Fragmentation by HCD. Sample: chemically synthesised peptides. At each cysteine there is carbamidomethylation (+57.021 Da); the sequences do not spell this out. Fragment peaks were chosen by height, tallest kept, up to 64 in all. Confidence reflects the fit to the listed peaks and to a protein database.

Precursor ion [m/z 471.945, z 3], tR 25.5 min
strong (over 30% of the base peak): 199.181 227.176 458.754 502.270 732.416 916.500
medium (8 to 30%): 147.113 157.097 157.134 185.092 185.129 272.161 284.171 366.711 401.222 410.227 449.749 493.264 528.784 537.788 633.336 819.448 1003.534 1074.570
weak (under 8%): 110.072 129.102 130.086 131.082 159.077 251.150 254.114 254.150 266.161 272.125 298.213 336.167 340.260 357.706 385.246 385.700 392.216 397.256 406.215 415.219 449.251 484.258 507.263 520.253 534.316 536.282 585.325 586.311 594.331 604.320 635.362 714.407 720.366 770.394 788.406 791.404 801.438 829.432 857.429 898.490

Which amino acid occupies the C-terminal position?
K, that is, lysine.

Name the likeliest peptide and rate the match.
ILIASPSPTHIHK (prob. 99%)

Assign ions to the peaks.
110.07 imm(H), 129.10 y1-H2O, 130.09 y1-NH3, 131.08 internal AS-CO, 147.11 y1, 157.10 internal SP-CO, 157.13 internal IA-CO, 159.08 internal AS, 185.09 internal SP, 185.13 internal IA, 199.18 a2, 227.18 b2, 251.15 internal HI, 254.11 internal SPS-H2O, 254.15 internal IAS-H2O, 266.16 y2-H2O, 272.13 internal SPS, 272.16 internal IAS, 284.17 y2, 298.21 internal LIA, 336.17 internal PTH, 340.26 b3, 357.71 y6-H2O++, 366.71 y6++, 385.25 internal LIAS, 397.26 y3, 401.22 y7-H2O++, 410.23 y7++, 449.25 internal PTHI, 449.75 y8-H2O++, 458.75 y8++, 493.26 y9-H2O++, 502.27 y9++, 520.25 internal PSPTH, 528.78 y10-H2O++, 534.32 y4, 537.79 y10++, 585.33 y11-H2O++, 586.31 internal PTHIH, 594.33 y11++, 633.34 internal PSPTHI, 635.36 y5, 714.41 y6-H2O, 732.42 y6, 801.44 y7-H2O, 819.45 y7, 898.49 y8-H2O, 916.50 y8, 1003.53 y9, 1074.57 y10